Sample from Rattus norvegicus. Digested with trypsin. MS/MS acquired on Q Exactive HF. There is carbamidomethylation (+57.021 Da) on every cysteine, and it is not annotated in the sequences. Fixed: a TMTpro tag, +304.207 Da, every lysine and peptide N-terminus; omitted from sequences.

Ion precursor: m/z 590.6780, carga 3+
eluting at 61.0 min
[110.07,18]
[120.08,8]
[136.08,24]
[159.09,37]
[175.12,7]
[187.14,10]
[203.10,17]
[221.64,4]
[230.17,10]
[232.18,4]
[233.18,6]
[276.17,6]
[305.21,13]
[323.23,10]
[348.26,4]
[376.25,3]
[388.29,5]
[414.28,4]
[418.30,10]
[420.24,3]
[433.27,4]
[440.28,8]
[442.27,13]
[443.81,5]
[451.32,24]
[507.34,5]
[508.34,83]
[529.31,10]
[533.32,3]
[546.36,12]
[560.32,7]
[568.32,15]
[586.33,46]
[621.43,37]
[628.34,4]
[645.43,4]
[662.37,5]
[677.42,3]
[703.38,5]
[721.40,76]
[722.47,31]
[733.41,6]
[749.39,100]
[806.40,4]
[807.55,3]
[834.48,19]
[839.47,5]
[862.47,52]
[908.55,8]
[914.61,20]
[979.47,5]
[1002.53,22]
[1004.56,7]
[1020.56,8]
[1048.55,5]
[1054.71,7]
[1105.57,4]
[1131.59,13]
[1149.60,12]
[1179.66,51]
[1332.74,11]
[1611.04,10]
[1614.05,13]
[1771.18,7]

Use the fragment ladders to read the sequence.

Precursor at m/z 590.6780 and 3+, hence neutral mass 1769.012 Da.

y series, C-terminal residue first, counted from water plus a proton (19.018):
y1 451.32: +432.30 = K(+304.21)
y2 508.34: +57.02 = G
y3 621.43: +113.09 = L/I
y4 722.47: +101.04 = T
y5 908.55: +186.08 = W
Going from the last y ion to the whole peptide (MH+): 861.47 = unidentified residues

The b ladder begins at 1.007 (a proton) and is read from the N-terminus:
b1 442.27: +441.26 = H with the terminal +304.21
b2 529.31: +87.04 = S
b3 586.33: +57.02 = G
b4 749.39: +163.06 = Y
b5 862.47: +113.08 = L/I
b6 1048.55: +186.08 = W
b7 1149.60: +101.05 = T
The last b ion falls 602.41 short of MH+ minus water, which corresponds to unidentified residues

The peptide assignment is HSGYLWTIGK, for which the calculated mass is 1769.012 Da. Note that the steps do not separate L from I.

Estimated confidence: 0.99
Assigned peaks: b(4) 749.39, y(2) 508.34, a(4) 721.40, b(5) 862.47, b(3) 586.33, imm(W) 159.09, y(3) 621.43, y(4) 722.47, imm(Y) 136.08, y(1) 451.32, a(5) 834.48, imm(H) 110.07, b(3)-18 568.32, b(1) 442.27, tag ion 305.21, b(7)-18 1131.59, b(7) 1149.60, b(2) 529.31, a(6) 1020.56, y(5) 908.55, b(6) 1048.55, b(1)^2+ 221.64, a(1) 414.28